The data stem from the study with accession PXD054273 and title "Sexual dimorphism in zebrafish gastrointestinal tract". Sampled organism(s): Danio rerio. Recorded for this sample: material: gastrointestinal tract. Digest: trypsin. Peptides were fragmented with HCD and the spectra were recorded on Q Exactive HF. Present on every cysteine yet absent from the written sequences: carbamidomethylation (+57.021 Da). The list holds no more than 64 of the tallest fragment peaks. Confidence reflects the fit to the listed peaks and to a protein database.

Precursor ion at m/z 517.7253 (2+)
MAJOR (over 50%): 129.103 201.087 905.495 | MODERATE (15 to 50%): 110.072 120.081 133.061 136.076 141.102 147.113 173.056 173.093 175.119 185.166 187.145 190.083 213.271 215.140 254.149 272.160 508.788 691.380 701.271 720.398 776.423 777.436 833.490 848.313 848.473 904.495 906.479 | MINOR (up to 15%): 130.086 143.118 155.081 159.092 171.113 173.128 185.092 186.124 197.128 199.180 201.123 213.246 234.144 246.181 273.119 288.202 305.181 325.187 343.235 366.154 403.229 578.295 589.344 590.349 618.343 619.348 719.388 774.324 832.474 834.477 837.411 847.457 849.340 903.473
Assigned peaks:
133.061  y1 +N
190.083  y2 +G
366.154  b3 +NNH
774.324  b7
173.056  y2-NH3
110.072  imm(H)
120.081  imm(F)
Assignment: NNHFGFGAGN (tentative, 55%)
Measured neutral mass: 1033.436 Da